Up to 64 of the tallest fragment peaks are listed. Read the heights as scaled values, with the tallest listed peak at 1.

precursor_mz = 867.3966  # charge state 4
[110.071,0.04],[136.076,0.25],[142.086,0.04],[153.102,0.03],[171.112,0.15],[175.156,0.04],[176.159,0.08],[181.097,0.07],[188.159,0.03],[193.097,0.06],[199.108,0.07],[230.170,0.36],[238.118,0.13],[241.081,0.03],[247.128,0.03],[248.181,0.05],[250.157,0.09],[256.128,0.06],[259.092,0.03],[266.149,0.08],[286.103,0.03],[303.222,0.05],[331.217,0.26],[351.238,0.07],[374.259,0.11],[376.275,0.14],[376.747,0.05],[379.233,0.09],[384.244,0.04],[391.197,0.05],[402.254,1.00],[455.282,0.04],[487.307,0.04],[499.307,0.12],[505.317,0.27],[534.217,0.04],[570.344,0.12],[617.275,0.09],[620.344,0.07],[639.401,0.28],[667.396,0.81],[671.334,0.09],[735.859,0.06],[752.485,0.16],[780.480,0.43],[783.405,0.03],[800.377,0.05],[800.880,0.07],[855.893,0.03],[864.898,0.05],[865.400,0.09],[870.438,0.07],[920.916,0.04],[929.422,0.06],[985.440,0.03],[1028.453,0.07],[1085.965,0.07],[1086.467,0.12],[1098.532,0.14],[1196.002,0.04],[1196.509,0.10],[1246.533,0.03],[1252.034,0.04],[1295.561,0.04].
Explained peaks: y1 (376.275); y2 (505.317); y3 (620.344); y4 (783.405); y5 (870.438); y7 (1098.532); y9^2+ (671.334); y10^2+ (735.859); y11^2+ (800.377); y12^2+ (864.898); y13^2+ (929.422); b1 (331.217); b2 (402.254); b3 (499.307); b5 (667.396); b6 (780.480); y2-H2O (487.307); y12-H2O^2+ (855.893); y15-H3PO4^2+ (1028.453); y16-H3PO4^2+ (1085.965); y18-H3PO4^2+ (1196.002); y19-H3PO4^2+ (1246.533); b2-H2O (384.244); a1 (303.222); a2 (374.259); a5 (639.401); a6 (752.485); int. PT-CO (171.112); int. PT-H2O (181.097); int. PT (199.108); int. PTG-H2O (238.118); int. EE-H2O (241.081); int. PTG (256.128); int. EE (259.092); int. APP (266.149); int. PPAL (379.233); int. PTGYD (534.217); immonium Y (136.076); cleaved tag (230.170); y11^2+ isotope (800.880); y12^2+ isotope (865.400); y16-H3PO4^2+ isotope (1086.467); y18-H3PO4^2+ isotope (1196.509)
Assignment: (tmt)-TAPPALPTGYDS(ph)EEEEESRPMSYDEK(tmt), highly likely
Formula: C140[13C]8H227N32[15N]2O57PS; Intensity explained: 85%; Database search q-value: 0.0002; Protein: Bromodomain-containing protein 2 (BRD2, P25440); Location: 622-647; Protein's organism: Homo sapiens; Observed mass: 3465.557 Da; Residues the ladder does not order: P4-A5, P7-E13, S18-R19, P20-M21

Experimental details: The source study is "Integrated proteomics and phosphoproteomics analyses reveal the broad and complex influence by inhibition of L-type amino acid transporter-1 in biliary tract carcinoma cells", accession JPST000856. Sample source (organism): Homo sapiens. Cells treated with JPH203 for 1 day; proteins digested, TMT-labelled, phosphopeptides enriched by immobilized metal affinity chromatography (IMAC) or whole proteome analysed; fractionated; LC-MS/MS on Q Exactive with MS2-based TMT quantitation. Sample conditions: strain: KKU-213; material: biliary tract cancer cells; extract: IMAC phosphopeptide enrichment. The peptides come from proteins digested with trypsin. The data come from Q Exactive.